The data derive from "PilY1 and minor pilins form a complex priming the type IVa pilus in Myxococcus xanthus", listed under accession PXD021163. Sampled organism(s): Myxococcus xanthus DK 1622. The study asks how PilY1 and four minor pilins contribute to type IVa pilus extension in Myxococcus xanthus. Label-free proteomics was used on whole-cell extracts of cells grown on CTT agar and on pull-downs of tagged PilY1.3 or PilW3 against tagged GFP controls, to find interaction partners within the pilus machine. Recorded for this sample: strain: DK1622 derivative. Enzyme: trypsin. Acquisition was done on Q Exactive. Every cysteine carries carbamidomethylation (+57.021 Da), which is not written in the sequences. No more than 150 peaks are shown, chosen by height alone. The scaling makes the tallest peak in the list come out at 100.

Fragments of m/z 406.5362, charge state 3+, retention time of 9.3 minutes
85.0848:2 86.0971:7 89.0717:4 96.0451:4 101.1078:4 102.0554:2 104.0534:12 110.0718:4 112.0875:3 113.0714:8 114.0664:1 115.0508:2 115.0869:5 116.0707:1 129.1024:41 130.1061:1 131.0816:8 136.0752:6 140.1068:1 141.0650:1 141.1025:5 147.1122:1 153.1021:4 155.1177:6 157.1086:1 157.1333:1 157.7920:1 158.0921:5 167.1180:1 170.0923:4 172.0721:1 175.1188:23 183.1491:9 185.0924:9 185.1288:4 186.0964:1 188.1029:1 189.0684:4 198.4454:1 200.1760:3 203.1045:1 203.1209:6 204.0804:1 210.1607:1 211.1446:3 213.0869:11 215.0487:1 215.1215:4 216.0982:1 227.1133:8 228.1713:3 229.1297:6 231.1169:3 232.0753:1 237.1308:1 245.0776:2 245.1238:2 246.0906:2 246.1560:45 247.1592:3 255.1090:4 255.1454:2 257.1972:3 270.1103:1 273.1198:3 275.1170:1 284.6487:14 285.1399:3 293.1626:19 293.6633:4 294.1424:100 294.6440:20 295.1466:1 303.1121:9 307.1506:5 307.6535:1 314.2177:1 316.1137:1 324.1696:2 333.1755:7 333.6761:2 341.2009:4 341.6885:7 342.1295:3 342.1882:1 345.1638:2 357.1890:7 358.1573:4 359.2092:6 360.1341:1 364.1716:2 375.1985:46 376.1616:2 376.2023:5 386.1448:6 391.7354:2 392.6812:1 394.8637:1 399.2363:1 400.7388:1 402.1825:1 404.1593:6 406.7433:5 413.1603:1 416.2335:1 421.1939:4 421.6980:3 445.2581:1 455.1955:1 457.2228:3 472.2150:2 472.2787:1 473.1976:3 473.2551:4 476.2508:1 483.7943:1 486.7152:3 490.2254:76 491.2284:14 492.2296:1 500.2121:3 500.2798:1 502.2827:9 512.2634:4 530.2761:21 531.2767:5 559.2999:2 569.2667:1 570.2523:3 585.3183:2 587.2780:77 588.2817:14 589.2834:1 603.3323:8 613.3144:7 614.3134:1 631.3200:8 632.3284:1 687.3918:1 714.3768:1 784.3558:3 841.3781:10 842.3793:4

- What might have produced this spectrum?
  KVMGGGTPDEAR (prob. 99%)

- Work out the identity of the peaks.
  * 101.1078 = a1
* 102.0554 = imm E
* 104.0534 = imm M
* 112.0875 = imm R-NH3
* 115.0508 = int(GG)
* 157.1086 = y1-H2O
* 158.0921 = y1-NH3
* 172.0721 = int(GGG)
* 175.1188 = y1
* 185.0924 = int(PD-CO)
* 186.0964 = int(PD-CO) 13C
* 188.1029 = y3(2+)
* 189.0684 = int(MG)
* 200.1760 = a2
* 203.1209 = int(VM-CO)
* 210.1607 = b2-H2O
* 211.1446 = b2-NH3
* 213.0869 = int(PD)
* 216.0982 = int(GGT)
* 228.1713 = b2
* 229.1297 = y2-NH3
* 231.1169 = int(VM)
* 237.1308 = b5(2+)
* 245.0776 = int(DE)
* 246.0906 = int(MGG)
* 246.1560 = y2
* 247.1592 = y2 13C
* 273.1198 = int(GGGT)
* 285.1399 = y5-H2O(2+)
* 294.1424 = y5(2+)
* 294.6440 = y5(2+) 13C
* 295.1466 = y5(2+) 13C2
* 303.1121 = int(MGGG)
* 316.1137 = int(DEA)
* 341.2009 = b3-H2O
* 342.1295 = int(PDE)
* 357.1890 = y3-H2O
* 359.2092 = b3
* 364.1716 = y7-H2O(2+)
* 375.1985 = y3
* 376.2023 = y3 13C
* 392.6812 = y8-H2O(2+)
* 416.2335 = b4
* 421.1939 = y9-H2O(2+)
* 421.6980 = y9-H2O(2+) 13C
* 445.2581 = a5
* 472.2150 = y4-H2O
* 473.1976 = y4-NH3
* 473.2551 = b5
* 486.7152 = y10-H2O(2+)
* 490.2254 = y4
* 491.2284 = y4 13C
* 492.2296 = y4 13C2
* 502.2827 = a6
* 512.2634 = b6-H2O
* 530.2761 = b6
* 531.2767 = b6 13C
* 569.2667 = y5-H2O
* 570.2523 = y5-NH3
* 587.2780 = y5
* 588.2817 = y5 13C
* 589.2834 = y5 13C2
* 603.3323 = a7
* 613.3144 = b7-H2O
* 614.3134 = b7-H2O 13C
* 631.3200 = b7
* 632.3284 = b7 13C
* 784.3558 = y8-H2O
* 841.3781 = y9-H2O
* 842.3793 = y9-H2O 13C